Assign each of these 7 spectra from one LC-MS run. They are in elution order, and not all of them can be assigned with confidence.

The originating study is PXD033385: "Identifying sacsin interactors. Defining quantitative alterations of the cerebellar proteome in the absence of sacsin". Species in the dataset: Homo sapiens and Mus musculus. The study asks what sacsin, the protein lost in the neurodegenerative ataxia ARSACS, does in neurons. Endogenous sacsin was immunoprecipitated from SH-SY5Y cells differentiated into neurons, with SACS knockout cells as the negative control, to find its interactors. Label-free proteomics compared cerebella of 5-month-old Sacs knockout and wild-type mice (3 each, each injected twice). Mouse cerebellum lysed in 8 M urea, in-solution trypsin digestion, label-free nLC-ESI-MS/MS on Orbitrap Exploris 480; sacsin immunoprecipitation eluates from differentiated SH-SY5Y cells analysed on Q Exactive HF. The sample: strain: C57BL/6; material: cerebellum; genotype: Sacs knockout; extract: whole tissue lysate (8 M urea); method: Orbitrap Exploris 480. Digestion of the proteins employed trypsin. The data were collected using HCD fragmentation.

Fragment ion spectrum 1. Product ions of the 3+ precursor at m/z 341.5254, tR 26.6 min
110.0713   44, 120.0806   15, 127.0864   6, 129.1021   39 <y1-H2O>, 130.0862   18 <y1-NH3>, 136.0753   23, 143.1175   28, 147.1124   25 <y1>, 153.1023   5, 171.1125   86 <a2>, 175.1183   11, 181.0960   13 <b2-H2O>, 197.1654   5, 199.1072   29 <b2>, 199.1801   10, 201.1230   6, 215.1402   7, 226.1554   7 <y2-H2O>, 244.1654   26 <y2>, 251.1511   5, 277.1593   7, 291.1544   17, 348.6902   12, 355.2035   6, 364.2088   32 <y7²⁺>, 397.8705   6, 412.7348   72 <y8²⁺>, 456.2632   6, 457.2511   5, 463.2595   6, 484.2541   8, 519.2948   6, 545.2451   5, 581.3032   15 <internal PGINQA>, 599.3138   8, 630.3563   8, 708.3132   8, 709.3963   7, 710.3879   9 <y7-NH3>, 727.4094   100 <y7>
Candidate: TPPGINQAPK
Estimated confidence: likely, 70%

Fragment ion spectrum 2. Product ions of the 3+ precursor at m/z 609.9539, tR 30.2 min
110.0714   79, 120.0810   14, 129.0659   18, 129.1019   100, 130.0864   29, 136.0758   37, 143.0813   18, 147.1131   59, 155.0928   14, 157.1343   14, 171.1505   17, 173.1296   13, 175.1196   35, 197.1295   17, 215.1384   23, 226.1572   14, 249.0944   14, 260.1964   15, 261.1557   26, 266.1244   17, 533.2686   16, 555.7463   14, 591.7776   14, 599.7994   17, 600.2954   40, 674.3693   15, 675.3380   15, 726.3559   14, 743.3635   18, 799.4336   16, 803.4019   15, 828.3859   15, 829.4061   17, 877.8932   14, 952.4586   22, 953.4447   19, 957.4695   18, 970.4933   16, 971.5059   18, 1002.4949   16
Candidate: unidentified

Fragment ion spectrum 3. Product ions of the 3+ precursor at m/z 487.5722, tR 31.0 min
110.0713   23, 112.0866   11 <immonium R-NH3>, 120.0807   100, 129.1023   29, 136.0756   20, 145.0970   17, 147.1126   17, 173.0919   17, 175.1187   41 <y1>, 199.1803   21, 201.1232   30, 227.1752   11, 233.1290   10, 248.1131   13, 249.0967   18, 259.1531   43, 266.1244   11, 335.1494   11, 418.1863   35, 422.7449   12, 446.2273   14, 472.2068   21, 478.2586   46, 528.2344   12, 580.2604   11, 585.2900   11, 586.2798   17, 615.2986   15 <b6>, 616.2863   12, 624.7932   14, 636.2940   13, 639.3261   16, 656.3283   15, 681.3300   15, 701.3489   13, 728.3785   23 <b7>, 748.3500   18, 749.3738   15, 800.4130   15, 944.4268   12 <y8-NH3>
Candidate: GISLEDLM(ox)QAPDR
Estimated confidence: long shot, 30%

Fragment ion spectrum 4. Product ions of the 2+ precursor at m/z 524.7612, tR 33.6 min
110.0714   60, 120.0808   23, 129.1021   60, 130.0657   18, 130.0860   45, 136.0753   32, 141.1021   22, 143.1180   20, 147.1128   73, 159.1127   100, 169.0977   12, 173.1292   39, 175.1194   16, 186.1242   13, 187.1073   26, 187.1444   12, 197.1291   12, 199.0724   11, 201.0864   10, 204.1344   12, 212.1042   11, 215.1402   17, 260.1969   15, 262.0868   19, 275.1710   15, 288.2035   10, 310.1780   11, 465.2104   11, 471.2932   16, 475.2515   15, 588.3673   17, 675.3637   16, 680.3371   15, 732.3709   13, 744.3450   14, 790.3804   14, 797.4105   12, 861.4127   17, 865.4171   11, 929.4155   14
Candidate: unassigned

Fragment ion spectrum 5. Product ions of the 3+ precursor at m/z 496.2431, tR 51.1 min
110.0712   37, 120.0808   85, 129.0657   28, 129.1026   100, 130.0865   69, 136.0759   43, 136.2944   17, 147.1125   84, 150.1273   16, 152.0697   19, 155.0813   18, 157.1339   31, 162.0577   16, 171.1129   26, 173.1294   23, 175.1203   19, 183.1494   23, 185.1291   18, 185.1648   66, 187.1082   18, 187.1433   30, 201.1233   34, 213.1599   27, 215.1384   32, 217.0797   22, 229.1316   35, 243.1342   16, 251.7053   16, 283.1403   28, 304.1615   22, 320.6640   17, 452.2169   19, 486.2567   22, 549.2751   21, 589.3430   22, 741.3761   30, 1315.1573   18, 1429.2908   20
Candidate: unidentified

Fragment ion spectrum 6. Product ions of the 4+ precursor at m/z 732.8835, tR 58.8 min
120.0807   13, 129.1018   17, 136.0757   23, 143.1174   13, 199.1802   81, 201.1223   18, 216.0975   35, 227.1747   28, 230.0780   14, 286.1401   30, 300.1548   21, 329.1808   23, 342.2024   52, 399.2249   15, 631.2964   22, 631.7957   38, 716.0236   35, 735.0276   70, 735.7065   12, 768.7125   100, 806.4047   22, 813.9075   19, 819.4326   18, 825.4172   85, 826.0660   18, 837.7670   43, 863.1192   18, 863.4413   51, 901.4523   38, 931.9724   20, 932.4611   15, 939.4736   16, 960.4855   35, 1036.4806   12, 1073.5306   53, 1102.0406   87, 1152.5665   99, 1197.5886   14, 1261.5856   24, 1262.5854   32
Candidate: no confident match

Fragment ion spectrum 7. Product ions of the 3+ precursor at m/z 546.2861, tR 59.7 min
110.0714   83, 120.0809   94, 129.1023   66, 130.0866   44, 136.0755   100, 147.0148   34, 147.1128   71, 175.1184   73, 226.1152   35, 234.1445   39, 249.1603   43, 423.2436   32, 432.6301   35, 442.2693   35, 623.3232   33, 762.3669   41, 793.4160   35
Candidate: unassigned